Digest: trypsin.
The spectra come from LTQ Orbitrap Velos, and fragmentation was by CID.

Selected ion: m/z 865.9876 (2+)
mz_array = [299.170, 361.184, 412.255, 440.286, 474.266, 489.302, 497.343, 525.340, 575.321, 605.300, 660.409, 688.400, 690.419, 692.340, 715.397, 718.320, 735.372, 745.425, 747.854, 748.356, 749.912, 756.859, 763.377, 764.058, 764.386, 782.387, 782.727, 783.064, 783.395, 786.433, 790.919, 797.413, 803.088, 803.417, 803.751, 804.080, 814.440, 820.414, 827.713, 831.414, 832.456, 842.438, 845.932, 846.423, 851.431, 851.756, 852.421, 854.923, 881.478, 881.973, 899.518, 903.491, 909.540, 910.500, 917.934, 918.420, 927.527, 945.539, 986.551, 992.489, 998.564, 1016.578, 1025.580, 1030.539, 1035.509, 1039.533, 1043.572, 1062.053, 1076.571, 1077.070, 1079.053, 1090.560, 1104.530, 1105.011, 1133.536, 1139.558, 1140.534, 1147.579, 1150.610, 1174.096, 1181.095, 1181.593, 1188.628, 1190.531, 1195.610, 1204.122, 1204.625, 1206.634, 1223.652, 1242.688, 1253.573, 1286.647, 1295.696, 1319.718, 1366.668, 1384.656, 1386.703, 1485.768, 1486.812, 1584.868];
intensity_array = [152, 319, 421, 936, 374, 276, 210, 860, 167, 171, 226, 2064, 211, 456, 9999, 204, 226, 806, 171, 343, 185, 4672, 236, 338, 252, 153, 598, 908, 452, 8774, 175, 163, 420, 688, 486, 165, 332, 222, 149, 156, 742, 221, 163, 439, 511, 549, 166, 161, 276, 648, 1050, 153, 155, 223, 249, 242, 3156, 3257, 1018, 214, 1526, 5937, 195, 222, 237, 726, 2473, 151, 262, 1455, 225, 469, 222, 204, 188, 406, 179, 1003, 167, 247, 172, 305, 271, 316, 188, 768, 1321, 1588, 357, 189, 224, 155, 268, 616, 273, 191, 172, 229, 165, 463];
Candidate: GGLAILYGSLAPEGSVVK, 0.99
Modified residues: none | Formula: C79H131N19O24 | Monoisotopic mass: 1729.9614 Da | Precursor mass error: -0.5 ppm | Cleavages seen: 10 of 17 | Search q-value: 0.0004 | Neutral mass: 1729.961 Da | Order taken from the database: G1-A4, P12-E13, G14-V17
Fragment assignments:
* 299.170 = b_4
* 412.255 = b_5
* 489.302 = y_5
* 497.343 = a_6
* 525.340 = b_6
* 660.409 = a_7
* 688.400 = b_7
* 715.397 = y_7
* 745.425 = b_8
* 786.433 = y_8
* 814.440 = b_9-H2O
* 832.456 = b_9
* 899.518 = y_9
* 927.527 = b_10-H2O
* 945.539 = b_10
* 986.551 = y_10
* 998.564 = b_11-H2O
* 1016.578 = b_11
* 1043.572 = y_11
* 1188.628 = y_12-H2O
* 1206.634 = y_12
* 1319.718 = y_13
* 1486.812 = y_15-NH3
* 1584.868 = b_17